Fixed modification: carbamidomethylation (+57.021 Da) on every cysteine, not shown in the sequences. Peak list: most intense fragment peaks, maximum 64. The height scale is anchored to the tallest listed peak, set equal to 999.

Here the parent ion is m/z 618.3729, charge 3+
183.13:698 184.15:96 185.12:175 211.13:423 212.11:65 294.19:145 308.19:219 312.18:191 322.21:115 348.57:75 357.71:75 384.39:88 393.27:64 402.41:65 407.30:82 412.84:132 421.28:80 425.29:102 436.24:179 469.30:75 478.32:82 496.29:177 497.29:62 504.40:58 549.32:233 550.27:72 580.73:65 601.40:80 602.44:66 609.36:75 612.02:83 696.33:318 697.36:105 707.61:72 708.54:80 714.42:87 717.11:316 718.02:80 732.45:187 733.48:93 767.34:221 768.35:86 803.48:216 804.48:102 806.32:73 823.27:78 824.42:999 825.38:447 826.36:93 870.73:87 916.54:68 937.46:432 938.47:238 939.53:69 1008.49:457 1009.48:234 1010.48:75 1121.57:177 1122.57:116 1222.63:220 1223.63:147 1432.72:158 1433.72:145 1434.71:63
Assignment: LPPLPLTLALGAFLNHR[Label:13C(6)15N(4)]
Confidence in the match: 99%
Modified residues: a heavy SILAC label on R17 | Molecular formula: C82[13C]6H143N19[15N]4O20 | Precursor mass error: +0.3 ppm | Intensity explained: 78% | Bonds covered: 15 of 16 | Species: Homo sapiens | Stretches of unproven order: P5-L6
Ions assigned: 185.12 y(1), 322.21 y(2), 436.24 y(3), 549.32 y(4), 696.33 y(5), 348.57 y(5)²⁺, 767.34 y(6), 384.39 y(6)²⁺, 824.42 y(7), 412.84 y(7)²⁺, 937.46 y(8), 469.30 y(8)²⁺, 1008.49 y(9), 1121.57 y(10), 1222.63 y(11), 612.02 y(11)²⁺, 1432.72 y(13), 717.11 y(13)²⁺, 478.32 y(13)³⁺, 870.73 y(16)²⁺, 580.73 y(16)³⁺, 211.13 b(2), 308.19 b(3), 421.28 b(4), 732.45 b(7), 916.54 b(9), 806.32 y(7)-H2O, 714.42 b(7)-H2O, 183.13 a(2), 393.27 a(4), 550.27 y(4) M+1, 697.36 y(5) M+1, 733.48 b(7) M+1, 768.35 y(6) M+1, 825.38 y(7) M+1, 938.47 y(8) M+1, 1009.48 y(9) M+1, 1122.57 y(10) M+1, 1223.63 y(11) M+1, 1433.72 y(13) M+1

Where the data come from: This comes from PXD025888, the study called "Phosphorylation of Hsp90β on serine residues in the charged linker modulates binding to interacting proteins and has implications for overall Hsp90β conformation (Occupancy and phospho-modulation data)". Species sampled: Homo sapiens. MS used: Orbitrap Fusion. Low-resolution MS/MS; allow 0.5 m/z on fragment masses.